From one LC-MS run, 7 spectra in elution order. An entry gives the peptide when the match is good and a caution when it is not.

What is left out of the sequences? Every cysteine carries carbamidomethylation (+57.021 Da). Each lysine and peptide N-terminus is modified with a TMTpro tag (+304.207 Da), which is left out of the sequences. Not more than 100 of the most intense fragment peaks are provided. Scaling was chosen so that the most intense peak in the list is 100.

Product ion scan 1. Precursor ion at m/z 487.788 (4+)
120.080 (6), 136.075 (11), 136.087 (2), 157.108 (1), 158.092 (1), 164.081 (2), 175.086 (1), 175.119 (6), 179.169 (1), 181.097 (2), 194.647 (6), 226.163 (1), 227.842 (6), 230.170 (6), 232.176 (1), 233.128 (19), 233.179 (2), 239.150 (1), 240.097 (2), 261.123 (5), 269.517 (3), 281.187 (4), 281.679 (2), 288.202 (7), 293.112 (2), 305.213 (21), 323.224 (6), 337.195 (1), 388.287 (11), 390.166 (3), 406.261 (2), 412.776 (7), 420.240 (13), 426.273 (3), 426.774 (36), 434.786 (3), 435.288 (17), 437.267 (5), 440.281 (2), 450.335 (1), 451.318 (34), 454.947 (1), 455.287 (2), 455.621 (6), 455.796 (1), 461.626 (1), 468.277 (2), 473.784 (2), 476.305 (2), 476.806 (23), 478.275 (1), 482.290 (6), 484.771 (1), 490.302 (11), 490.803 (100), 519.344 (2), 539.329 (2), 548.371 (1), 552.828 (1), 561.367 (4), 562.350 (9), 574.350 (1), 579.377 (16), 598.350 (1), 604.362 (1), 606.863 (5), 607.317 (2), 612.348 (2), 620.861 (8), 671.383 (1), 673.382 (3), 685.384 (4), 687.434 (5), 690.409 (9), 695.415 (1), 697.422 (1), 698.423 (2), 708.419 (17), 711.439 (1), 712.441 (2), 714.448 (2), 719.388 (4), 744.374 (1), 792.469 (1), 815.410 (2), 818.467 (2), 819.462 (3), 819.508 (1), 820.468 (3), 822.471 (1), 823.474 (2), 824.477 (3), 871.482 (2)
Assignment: DKQPYEQK - near certain, 99%
Calculated monoisotopic mass: 1947.1247 Da
From protein: High mobility group protein B2 (HMGB2, P26583)
Protein positions: 140-147
Peak annotations: 136.075 = imm Y; 226.163 = y1(2+); 233.128 = PY-CO internal; 261.123 = PY internal; 281.679 = y2-NH3(2+); 293.112 = YE internal; 305.213 = whole tag; 390.166 = PYE internal; 420.240 = b1; 426.774 = b2(2+); 451.318 = y1; 482.290 = b3-NH3(2+); 484.771 = y5(2+); 490.803 = b3(2+); 539.329 = b4(2+); 561.367 = y2-H2O; 562.350 = y2-NH3; 579.377 = y2; 612.348 = b5-NH3(2+); 620.861 = b5(2+); 685.384 = b6(2+); 690.409 = y3-H2O; 708.419 = y3; 871.482 = y4
Probably co-isolated: TIQAHEGFVR (3+), giving 175.119 = y1; 478.275 = y4; 519.344 = b2; 607.317 = y5; 744.374 = y6; 815.410 = y7

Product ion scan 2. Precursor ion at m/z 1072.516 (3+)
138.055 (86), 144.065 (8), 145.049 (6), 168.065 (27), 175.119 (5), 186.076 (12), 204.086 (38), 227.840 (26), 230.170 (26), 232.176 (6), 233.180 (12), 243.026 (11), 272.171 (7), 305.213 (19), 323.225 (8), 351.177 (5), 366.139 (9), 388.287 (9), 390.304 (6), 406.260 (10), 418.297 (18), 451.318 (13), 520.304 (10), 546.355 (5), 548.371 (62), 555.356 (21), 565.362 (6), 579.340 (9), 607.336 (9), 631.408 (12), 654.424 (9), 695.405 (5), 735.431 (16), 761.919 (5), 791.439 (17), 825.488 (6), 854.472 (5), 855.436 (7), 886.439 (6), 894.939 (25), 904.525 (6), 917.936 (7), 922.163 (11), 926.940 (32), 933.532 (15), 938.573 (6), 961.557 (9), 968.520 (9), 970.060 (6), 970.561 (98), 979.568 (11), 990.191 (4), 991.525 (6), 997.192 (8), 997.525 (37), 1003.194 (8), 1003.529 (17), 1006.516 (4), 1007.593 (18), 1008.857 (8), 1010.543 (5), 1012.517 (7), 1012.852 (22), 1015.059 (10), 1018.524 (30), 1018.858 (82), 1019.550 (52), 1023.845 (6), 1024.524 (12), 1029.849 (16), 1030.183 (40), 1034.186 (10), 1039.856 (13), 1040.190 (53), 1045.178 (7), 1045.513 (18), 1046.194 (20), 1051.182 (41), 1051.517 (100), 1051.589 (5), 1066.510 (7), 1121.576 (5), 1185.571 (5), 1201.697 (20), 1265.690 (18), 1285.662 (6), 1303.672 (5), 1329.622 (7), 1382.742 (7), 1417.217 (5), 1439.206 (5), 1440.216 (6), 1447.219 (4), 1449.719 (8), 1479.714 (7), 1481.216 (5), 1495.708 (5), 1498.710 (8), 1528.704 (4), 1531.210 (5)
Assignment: TNSM[Oxidation]SSSGLGSPNRSS[Phospho]PSIICM[Oxidation]PK - toss-up, 60%; alternatively TNSM[Oxidation]SSSGLGSPNRS[Phospho]SPSIICM[Oxidation]PK - long shot, 15%
Peak annotations under the best match: 305.213 = whole tag; 406.260 = b1; 451.318 = y1; 520.304 = b2; 548.371 = y2; 579.340 = a3; 607.336 = b3; 631.408 = y3-CH4SO; 695.405 = y3; 791.439 = y4-CH4SO; 855.436 = y4; 904.525 = y5-CH4SO; 926.940 = b16-H3PO4(2+); 968.520 = y5; 1039.856 = prec-H3PO4(3+); 1051.182 = prec-CH4SO(3+); 1051.517 = prec-CH4SO(3+) isotope; 1066.510 = prec-H2O(3+); 1121.576 = b9-CH4SO; 1185.571 = b9; 1201.697 = y8-CH4SO; 1265.690 = y8; 1329.622 = b11

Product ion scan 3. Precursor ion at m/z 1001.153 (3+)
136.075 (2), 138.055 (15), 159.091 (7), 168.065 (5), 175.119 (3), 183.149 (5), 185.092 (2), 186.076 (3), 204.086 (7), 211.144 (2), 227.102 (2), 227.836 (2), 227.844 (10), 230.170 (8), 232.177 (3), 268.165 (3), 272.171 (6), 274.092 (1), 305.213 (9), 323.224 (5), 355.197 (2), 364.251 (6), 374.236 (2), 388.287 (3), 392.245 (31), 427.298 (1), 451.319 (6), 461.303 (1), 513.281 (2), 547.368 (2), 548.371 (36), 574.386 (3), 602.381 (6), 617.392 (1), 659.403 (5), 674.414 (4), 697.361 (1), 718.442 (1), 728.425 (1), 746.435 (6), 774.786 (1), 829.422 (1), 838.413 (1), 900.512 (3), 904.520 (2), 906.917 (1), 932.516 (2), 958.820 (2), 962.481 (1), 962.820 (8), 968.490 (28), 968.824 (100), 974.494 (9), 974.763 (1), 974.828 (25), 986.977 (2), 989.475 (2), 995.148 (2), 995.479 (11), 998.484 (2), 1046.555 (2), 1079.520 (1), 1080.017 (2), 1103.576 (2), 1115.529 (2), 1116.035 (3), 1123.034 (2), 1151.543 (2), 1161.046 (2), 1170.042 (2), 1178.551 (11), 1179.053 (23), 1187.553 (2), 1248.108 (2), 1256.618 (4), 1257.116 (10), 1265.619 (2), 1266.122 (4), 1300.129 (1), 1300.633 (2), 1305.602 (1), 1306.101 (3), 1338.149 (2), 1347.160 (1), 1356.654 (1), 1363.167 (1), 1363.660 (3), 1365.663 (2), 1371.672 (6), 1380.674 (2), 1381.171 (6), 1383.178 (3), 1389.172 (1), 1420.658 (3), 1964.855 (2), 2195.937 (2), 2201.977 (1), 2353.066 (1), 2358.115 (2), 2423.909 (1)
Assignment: SPLGSWNGSGSGGGGGGGGGRPEGS[Phospho]PK - very likely, 90%
Calculated monoisotopic mass: 3000.4336 Da
From protein: Mitogen-activated protein kinase kinase kinase 11 (MAP3K11, Q16584)
Protein positions: 11-37
Peak annotations: 159.091 = imm W; 268.165 = PLG internal; 305.213 = whole tag; 355.197 = PLGS internal; 364.251 = a1; 392.245 = b1; 451.319 = y1; 461.303 = a2; 548.371 = y2; 574.386 = a3; 602.381 = b3; 617.392 = y3-H3PO4; 659.403 = b4; 674.414 = y4-H3PO4; 697.361 = y3-H2O; 718.442 = a5; 728.425 = b5-H2O; 746.435 = b5; 900.512 = y6-H3PO4; 904.520 = a6; 932.516 = b6; 968.490 = prec-H3PO4(3+); 995.148 = prec-H2O(3+); 995.479 = prec-NH3(3+); 998.484 = y6; 1046.555 = b7; 1079.520 = y22-H3PO4(2+); 1080.017 = y22-H3PO4(2+) isotope; 1103.576 = b8; 1115.529 = b23(2+); 1116.035 = b23(2+) isotope; 1123.034 = y23-H3PO4(2+); 1151.543 = y24-H3PO4(2+); 1178.551 = b25-H3PO4(2+); 1179.053 = b25-H3PO4(2+) isotope; 1256.618 = y26-H3PO4(2+); 1257.116 = y26-H3PO4(2+) isotope; 1305.602 = y26(2+); 1306.101 = y26(2+) isotope

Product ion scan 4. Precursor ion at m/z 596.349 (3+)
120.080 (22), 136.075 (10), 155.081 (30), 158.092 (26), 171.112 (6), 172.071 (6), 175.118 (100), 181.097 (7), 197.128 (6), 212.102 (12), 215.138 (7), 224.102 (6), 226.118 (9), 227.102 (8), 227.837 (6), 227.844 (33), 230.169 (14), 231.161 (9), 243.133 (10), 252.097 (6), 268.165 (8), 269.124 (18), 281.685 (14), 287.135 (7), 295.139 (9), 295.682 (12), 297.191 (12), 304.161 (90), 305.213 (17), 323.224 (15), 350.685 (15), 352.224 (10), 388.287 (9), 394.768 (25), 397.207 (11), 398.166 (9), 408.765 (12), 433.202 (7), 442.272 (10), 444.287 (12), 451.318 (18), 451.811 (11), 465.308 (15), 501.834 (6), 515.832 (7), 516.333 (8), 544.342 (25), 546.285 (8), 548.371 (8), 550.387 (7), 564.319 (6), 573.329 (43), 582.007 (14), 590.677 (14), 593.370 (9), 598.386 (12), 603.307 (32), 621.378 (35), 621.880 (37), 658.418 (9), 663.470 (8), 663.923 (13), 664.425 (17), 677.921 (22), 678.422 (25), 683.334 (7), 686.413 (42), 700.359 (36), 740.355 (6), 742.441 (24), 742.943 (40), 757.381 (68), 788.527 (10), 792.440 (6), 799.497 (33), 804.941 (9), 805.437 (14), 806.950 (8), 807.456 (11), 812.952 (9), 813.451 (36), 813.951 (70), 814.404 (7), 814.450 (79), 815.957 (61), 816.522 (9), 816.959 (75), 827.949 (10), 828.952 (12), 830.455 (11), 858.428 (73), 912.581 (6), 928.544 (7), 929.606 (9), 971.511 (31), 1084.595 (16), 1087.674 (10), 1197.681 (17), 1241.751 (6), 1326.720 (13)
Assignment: RELLLTGPGLEER - near certain, 99%
Calculated monoisotopic mass: 1786.0273 Da
From protein: Leucine-rich repeat-containing protein 47 (LRRC47, Q8N1G4)
Protein positions: 22-34
Peak annotations: 155.081 = GP internal; 158.092 = y1-NH3; 171.112 = GL internal; 175.118 = y1; 197.128 = LT-H2O internal; 212.102 = GPG internal; 215.138 = LT internal; 231.161 = b1(2+); 243.133 = EL internal; 268.165 = PGL internal; 287.135 = y2-NH3; 295.682 = b2(2+); 304.161 = y2; 305.213 = whole tag; 350.685 = y6(2+); 352.224 = b3(2+); 397.207 = PGLE internal; 408.765 = b4(2+); 433.202 = y3; 465.308 = b5(2+); 515.832 = b6(2+); 516.333 = b6(2+) isotope; 544.342 = b7(2+); 546.285 = y4; 573.329 = b2-NH3; 590.677 = prec-NH3(3+); 603.307 = y5; 621.378 = b9(2+); 621.880 = b9(2+) isotope; 677.921 = b10(2+); 678.422 = b10(2+) isotope; 683.334 = y6-NH3; 686.413 = b3-NH3; 700.359 = y6; 740.355 = y7-NH3; 742.441 = b11(2+); 742.943 = b11(2+) isotope; 757.381 = y7; 788.527 = a4; 799.497 = b4-NH3; 816.522 = b4; 858.428 = y8; 912.581 = b5-NH3; 929.606 = b5; 971.511 = y9; 1084.595 = y10; 1087.674 = b7; 1197.681 = y11; 1241.751 = b9; 1326.720 = y12

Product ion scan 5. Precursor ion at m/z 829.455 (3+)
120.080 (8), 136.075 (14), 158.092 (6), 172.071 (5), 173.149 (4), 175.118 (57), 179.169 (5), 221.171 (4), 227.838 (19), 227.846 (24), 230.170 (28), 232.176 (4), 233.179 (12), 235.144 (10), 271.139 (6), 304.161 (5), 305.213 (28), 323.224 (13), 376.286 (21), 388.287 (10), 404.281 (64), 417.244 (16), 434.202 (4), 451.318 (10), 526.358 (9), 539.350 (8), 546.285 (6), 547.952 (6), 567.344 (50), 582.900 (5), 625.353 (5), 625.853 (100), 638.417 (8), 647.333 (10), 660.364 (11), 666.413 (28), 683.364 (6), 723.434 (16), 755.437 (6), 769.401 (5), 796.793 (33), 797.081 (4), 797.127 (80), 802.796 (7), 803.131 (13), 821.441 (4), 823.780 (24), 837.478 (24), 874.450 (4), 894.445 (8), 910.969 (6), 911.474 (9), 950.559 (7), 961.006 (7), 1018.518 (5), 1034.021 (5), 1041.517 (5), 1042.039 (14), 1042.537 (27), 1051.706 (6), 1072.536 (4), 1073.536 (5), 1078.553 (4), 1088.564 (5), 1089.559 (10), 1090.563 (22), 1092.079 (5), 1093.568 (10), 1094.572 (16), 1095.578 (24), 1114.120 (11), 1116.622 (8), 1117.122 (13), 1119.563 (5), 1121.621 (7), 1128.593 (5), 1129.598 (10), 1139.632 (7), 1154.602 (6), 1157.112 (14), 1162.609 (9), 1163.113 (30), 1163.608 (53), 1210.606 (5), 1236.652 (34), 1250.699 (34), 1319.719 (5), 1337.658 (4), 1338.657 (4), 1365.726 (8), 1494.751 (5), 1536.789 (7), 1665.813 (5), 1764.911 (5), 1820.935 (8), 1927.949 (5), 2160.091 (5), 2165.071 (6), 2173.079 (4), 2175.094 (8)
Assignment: VYVGNLGNNGNKTELER as its M+1 isotope - very likely, 90%
Calculated monoisotopic mass: 2484.3582 Da
Peak annotations: 136.075 = imm Y; 158.092 = y1-NH3; 175.118 = y1; 271.139 = VGN internal; 304.161 = y2; 305.213 = whole tag; 376.286 = a1; 404.281 = b1; 417.244 = y3; 434.202 = YVGN internal; 539.350 = a2; 546.285 = y4; 567.344 = b2; 625.853 = y8(2+); 638.417 = a3; 647.333 = y5; 666.413 = b3; 723.434 = b4; 837.478 = b5; 950.559 = b6; 1121.621 = b8; 1250.699 = y8

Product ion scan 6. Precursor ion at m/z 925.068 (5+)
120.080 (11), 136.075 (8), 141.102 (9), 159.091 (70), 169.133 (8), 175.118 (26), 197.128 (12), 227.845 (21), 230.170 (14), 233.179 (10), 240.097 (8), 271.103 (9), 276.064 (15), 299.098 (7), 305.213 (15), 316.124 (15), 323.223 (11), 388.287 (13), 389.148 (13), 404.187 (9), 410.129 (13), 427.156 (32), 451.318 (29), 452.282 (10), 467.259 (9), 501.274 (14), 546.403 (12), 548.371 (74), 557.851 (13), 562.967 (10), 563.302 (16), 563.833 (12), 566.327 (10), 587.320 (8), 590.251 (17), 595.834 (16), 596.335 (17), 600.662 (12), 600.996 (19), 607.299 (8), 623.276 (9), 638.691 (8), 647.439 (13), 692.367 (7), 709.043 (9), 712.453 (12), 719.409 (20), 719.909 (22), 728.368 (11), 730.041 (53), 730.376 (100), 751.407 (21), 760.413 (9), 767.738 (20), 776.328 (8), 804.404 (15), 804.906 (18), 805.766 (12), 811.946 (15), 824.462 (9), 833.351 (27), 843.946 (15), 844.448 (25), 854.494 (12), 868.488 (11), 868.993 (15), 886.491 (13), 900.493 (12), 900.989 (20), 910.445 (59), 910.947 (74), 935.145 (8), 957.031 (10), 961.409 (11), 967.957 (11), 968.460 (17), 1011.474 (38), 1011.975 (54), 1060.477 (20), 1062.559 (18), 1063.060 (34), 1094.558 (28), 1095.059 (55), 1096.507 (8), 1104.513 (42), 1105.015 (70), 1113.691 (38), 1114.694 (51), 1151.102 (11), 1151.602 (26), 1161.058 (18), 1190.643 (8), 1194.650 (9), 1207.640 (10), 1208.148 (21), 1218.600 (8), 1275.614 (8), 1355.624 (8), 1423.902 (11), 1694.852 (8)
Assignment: RIM[Oxidation]RPTDVPDQGLLCDLLWSDPDKDVQGWGENDR - near certain, 99%
Calculated monoisotopic mass: 4620.2986 Da
From protein: Serine/threonine-protein phosphatase PP1-alpha catalytic subunit (PPP1CA, P62136)
Protein positions: 188-221
Peak annotations: 159.091 = imm W; 175.118 = y1; 305.213 = whole tag; 389.148 = LCD internal; 404.187 = y3; 501.274 = b10(3+); 546.403 = a2; 562.967 = b12(3+); 563.302 = b12(3+) isotope; 587.320 = b7-NH3(2+); 590.251 = y5; 595.834 = b7(2+); 596.335 = b7(2+) isotope; 600.662 = b13(3+); 600.996 = b13(3+) isotope; 607.299 = y13(3+); 730.041 = b16(3+); 730.376 = b16(3+) isotope; 751.407 = b10(2+); 760.413 = DPDK internal; 767.738 = b17(3+); 776.328 = y6; 804.404 = y11(2+); 804.906 = y11(2+) isotope; 833.351 = y7; 843.946 = b12(2+); 844.448 = b12(2+) isotope; 900.493 = b13(2+); 900.989 = b13(2+) isotope; 910.445 = y13(2+); 910.947 = y13(2+) isotope; 957.031 = b14(2+); 961.409 = y8; 967.957 = y14(2+); 968.460 = y14(2+) isotope; 1011.474 = y15(2+); 1011.975 = y15(2+) isotope; 1060.477 = y9; 1094.558 = b16(2+); 1095.059 = b16(2+) isotope; 1104.513 = y16(2+); 1105.015 = y16(2+) isotope; 1151.102 = b17(2+); 1151.602 = b17(2+) isotope; 1161.058 = y17(2+); 1207.640 = b18(2+); 1208.148 = b18(2+) isotope

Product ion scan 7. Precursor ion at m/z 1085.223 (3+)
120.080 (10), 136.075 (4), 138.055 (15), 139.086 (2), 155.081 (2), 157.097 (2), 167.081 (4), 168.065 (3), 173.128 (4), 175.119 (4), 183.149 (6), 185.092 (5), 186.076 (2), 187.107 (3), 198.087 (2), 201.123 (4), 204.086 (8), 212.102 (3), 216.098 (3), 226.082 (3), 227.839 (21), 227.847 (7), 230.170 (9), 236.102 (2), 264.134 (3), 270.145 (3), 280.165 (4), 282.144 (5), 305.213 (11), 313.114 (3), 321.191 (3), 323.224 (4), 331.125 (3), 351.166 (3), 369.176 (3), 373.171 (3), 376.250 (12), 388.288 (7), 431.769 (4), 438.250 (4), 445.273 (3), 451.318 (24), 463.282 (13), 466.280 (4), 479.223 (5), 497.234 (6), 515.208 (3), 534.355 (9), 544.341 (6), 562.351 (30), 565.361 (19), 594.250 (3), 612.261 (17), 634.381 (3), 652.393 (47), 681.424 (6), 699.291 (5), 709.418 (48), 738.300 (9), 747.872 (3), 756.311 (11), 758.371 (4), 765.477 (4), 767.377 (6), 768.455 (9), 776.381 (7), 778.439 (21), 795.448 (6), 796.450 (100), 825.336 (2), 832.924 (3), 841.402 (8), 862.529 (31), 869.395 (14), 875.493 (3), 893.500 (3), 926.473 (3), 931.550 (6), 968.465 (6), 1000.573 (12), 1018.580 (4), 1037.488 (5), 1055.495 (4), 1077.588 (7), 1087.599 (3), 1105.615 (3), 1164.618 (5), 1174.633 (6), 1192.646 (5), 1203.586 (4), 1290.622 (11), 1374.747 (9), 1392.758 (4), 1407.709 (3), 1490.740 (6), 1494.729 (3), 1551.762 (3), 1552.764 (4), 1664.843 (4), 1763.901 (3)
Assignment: ASVFSPPSSQDSGLVSLSSSS[Phospho]PISNK - near certain, 98%
Calculated monoisotopic mass: 3252.6412 Da
From protein: Doublesex- and mab-3-related transcription factor 1 (DMRT1, Q9Y5R6)
Protein positions: 321-346
Peak annotations: 120.080 = imm F; 157.097 = SP-CO internal; 167.081 = SP-H2O internal; 173.128 = SL-CO internal; 185.092 = SP internal; 187.107 = SV internal; 198.087 = SQ-H2O internal; 201.123 = SL internal; 216.098 = SQ internal; 264.134 = SPP-H2O internal; 282.144 = SPP internal; 305.213 = whole tag; 313.114 = SQD-H2O internal; 331.125 = SQD internal; 369.176 = SPPS internal; 373.171 = DSGL internal; 376.250 = b1; 431.769 = y5(2+); 445.273 = b2-H2O; 451.318 = y1; 463.282 = b2; 466.280 = y6-H3PO4(2+); 497.234 = PPSSQ internal; 515.208 = PSSQD internal; 534.355 = a3; 544.341 = b3-H2O; 562.351 = b3; 565.361 = y2; 612.261 = PPSSQD internal; 634.381 = y3-H2O; 652.393 = y3; 681.424 = a4; 709.418 = b4; 765.477 = y4; 768.455 = a5; 778.439 = b5-H2O; 796.450 = b5; 862.529 = y5; 875.493 = b6-H2O; 893.500 = b6; 931.550 = y6-H3PO4; 1018.580 = y7-H3PO4; 1077.588 = b8; 1105.615 = y8-H3PO4; 1164.618 = b9; 1192.646 = y9-H3PO4; 1203.586 = y8; 1290.622 = y9; 1392.758 = y11-H3PO4; 1407.709 = b11; 1490.740 = y11; 1494.729 = b12; 1551.762 = b13; 1552.764 = b13 isotope; 1664.843 = b14; 1763.901 = b15

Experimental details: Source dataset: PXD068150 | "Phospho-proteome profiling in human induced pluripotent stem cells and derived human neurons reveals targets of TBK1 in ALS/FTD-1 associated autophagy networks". Sample origin: Homo sapiens. Sample conditions: method: TMTpro 18-plex, Orbitrap HCD MS2. Digested with trypsin. Precursors were fragmented using HCD.